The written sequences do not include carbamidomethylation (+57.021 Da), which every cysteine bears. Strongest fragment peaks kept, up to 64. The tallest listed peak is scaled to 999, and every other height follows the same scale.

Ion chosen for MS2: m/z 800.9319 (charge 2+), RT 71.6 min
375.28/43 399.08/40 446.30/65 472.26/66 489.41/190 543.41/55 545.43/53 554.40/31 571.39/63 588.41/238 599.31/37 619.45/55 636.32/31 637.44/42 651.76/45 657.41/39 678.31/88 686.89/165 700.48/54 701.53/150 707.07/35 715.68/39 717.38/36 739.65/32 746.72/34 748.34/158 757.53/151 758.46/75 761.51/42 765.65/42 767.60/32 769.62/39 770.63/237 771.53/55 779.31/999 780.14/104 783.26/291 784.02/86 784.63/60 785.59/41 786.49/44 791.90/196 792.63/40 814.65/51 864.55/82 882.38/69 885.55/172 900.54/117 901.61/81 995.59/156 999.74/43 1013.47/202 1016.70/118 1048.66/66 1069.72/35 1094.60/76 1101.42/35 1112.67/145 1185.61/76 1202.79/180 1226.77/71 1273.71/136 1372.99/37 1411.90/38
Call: EVVAGEDSLIVNGK[Carbamyl]K
P(correct): 85%
Next best: none in contention
Modified residues: carbamylation on K14 | Protein match: Glyceraldehyde-3-phosphate dehydrogenase 2 (gapB, O34425) | Neutral mass: 1599.849 Da | Residues whose order the peaks leave open: E1-V2, G5-E6, G13-K15
Assignments: y3+ = 375.28; y4+ = 489.41; y5+ = 588.41; y6+ = 701.53; y7+ = 814.65; y8+ = 901.61; y9+ = 1016.70; y11+ = 1202.79; y12+ = 1273.71; y12++ = 637.44; y13++ = 686.89; b7+ = 700.48; b9+ = 900.54; b10+ = 1013.47; b11+ = 1112.67; b12+ = 1226.77; y4-NH3+ = 472.26; y5-NH3+ = 571.39; y11-NH3+ = 1185.61; b10-H2O+ = 995.59; b11-H2O+ = 1094.60; parent-H2O++ = 791.90

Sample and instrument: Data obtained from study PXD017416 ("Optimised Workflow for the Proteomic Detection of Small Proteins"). Biological source: Bacillus subtilis subsp. subtilis str. 168. Sample conditions: strain: 168 trp+; material: cells; extract: Lys-C digest; method: LTQ Orbitrap Elite, CID. Fragmentation | CID. Fragment tolerance: 0.5 m/z.